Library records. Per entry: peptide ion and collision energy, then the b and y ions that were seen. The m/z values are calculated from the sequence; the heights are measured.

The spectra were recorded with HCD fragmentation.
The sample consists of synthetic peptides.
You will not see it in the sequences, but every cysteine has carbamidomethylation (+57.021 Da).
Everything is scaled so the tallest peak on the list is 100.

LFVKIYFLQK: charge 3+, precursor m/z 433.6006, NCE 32
147.113 Th, 30 y1
261.160 Th, 30 b2
275.171 Th, 33 y2
360.228 Th, 3 b3
388.255 Th, 40 y3
470.287 Th, 58 y7++
488.323 Th, 18 b4
519.821 Th, 18 y8++
535.324 Th, 46 y4
593.355 Th, 17 y9++
601.407 Th, 8 b5
698.387 Th, 82 y5
764.471 Th, 9 b6
811.471 Th, 100 y6
911.539 Th, 8 b7
939.566 Th, 52 y7
1038.635 Th, 4 y8

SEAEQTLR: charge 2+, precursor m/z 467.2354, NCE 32
175.119 Th, 13 y1
217.082 Th, 45 b2
288.119 Th, 10 b3
288.203 Th, 5 y2
389.251 Th, 9 y3
517.309 Th, 29 y4
646.352 Th, 29 y5
717.389 Th, 100 y6

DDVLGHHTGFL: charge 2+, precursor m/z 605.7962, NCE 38
132.102 Th, 17 y1
231.061 Th, 100 b2
279.170 Th, 17 y2
319.151 Th, 2 b6++
330.130 Th, 40 b3
384.693 Th, 1 y7++
437.239 Th, 2 y4
441.235 Th, 4 y8++
466.715 Th, 4 b9++
490.769 Th, 2 y9++
540.249 Th, 1 b10++
574.298 Th, 40 y5
637.294 Th, 22 b6
711.357 Th, 10 y6
768.379 Th, 24 y7
774.353 Th, 5 b7
875.401 Th, 2 b8
881.463 Th, 16 y8
932.422 Th, 5 b9

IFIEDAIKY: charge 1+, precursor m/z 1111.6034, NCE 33
261.160 Th, 100 b2
310.176 Th, 52 y2
374.244 Th, 22 b3
423.260 Th, 8 y3
494.297 Th, 10 y4
503.286 Th, 11 b4
609.324 Th, 10 y5
618.313 Th, 27 b5
689.350 Th, 47 b6
738.367 Th, 8 y6
802.435 Th, 5 b7
851.451 Th, 4 y7
998.519 Th, 2 y8

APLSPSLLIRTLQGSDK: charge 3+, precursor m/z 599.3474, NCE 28
147.113 Th, 3 y1
169.097 Th, 23 b2
262.140 Th, 2 y2
282.181 Th, 8 b3
369.213 Th, 12 b4
406.193 Th, 3 y4
534.252 Th, 2 y5
565.830 Th, 1 y10++
622.372 Th, 1 y11++
665.888 Th, 4 y12++
666.382 Th, 3 b7
714.414 Th, 86 y13++
748.384 Th, 1 y7
757.930 Th, 100 y14++
814.473 Th, 83 y15++
825.465 Th, 1 b16++
862.999 Th, 10 y16++
904.485 Th, 1 y8